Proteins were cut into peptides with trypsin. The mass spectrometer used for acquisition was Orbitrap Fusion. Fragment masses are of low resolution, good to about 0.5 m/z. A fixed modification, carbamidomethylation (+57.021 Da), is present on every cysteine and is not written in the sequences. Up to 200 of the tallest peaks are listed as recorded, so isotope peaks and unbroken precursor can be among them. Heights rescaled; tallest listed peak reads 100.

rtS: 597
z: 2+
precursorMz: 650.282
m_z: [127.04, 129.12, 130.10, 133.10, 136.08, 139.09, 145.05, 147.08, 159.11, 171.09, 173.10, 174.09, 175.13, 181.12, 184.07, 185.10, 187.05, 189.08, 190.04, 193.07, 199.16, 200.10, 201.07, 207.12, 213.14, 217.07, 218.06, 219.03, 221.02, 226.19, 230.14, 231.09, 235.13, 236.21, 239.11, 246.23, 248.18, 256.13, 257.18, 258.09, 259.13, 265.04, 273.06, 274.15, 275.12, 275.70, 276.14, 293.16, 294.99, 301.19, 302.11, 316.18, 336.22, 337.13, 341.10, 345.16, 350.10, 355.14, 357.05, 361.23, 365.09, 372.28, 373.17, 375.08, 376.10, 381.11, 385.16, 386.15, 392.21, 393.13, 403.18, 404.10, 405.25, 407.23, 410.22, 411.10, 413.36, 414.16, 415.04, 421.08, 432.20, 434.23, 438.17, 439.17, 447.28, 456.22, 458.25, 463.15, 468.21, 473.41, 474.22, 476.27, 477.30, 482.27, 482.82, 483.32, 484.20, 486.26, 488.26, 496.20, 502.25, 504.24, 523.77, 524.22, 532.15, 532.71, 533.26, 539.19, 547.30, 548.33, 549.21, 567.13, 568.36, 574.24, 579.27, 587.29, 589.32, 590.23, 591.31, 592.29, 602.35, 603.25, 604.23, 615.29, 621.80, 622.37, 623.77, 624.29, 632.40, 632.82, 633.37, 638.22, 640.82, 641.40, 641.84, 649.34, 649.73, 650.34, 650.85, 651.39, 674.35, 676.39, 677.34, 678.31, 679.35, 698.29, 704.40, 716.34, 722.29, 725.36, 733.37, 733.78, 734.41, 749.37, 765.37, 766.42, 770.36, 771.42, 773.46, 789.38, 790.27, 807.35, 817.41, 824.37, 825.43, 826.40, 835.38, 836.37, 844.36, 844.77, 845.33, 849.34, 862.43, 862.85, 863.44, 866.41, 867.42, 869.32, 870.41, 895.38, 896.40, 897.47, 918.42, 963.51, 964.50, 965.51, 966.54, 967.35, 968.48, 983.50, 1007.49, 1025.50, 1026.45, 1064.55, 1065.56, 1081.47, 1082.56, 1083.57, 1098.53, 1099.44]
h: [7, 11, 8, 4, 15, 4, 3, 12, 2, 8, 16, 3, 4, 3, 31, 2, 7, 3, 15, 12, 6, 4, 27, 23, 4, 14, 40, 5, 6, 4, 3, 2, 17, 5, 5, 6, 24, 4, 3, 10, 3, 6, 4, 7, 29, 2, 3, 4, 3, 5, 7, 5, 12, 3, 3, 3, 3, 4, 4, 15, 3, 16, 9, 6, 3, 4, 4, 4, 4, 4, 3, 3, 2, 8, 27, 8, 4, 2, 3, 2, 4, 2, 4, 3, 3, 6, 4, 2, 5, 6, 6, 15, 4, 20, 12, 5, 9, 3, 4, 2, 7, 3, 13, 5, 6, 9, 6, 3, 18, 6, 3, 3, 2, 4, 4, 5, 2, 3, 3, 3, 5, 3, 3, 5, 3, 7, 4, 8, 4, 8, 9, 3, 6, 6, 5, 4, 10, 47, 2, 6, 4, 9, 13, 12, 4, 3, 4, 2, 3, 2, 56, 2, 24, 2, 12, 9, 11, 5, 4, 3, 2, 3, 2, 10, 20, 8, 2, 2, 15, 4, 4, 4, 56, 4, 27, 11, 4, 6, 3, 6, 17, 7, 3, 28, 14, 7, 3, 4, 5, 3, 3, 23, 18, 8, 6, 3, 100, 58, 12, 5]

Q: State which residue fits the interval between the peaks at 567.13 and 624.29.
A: The observed gap, 57.16, agrees with the residue mass of glycine (G), 57.02.

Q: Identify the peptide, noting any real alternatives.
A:
1) GCGYEGEADITK (almost certain)

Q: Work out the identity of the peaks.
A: y(1)-H2O = 129.12, imm. Y = 136.08, y(1) = 147.08, a(2) = 190.04, b(2) = 218.06, y(2) = 248.18, b(3) = 275.12, y(3) = 361.23, a(4) = 410.22, b(4) = 438.17, y(4) = 476.27, y(4) isotope = 477.30, a(5) = 539.19, y(5) = 547.30, y(5) isotope = 548.33, b(5) = 567.13, b(6) = 624.29, y(6) = 676.39, y(7) = 733.37, b(8) = 824.37, y(8) = 862.43, y(9)-H2O = 1007.49, y(9) = 1025.50, y(9) isotope = 1026.45, y(10)-H2O = 1064.55, y(10) = 1082.56, y(10) isotope = 1083.57

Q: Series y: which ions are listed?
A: y1, y2, y3, y4, y5, y6, y7, y8, y9 and y10.